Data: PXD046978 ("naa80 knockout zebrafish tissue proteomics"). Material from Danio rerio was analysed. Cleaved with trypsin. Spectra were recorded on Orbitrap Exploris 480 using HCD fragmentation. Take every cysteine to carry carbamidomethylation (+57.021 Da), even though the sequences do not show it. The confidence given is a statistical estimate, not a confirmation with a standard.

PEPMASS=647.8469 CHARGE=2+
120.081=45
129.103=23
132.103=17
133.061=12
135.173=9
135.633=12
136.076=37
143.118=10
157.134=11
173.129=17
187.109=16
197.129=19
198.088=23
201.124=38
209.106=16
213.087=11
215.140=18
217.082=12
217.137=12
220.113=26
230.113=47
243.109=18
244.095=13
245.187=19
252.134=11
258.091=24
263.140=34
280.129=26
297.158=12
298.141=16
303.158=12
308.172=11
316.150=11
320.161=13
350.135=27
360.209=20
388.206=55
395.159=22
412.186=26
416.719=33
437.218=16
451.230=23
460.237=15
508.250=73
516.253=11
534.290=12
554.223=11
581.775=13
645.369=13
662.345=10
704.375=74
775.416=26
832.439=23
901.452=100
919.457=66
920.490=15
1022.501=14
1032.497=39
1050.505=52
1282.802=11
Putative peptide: AHVEAPVAGSMIL
Conf.: high
PTMs: none
Elemental formula: C57H95N15O17S
Calculated monoisotopic mass: 1293.6751 Da
Share of listed intensity explained: 50%
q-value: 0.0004
Taxon: Danio rerio
Cleavage: one end was not made by the enzyme
Residues whose order the peaks leave open: A1-H2
Assignments: b10-H2O+ at 901.452, b7+ at 704.375, b5+ at 508.250, b10+ at 919.457, b8++ at 388.206, b11+ at 1050.505, b11-H2O+ at 1032.497, b9++ at 416.719, b8+ at 775.416, EAP-H2O internal at 280.129, b9+ at 832.439, b10-H2O++ at 451.230, PV internal at 197.129, y2+ at 245.187, y1+ at 132.103, EAP internal at 298.141, b4+ at 437.218, b2+ at 209.106, b10++ at 460.237, b6++ at 303.158, b3+ at 308.172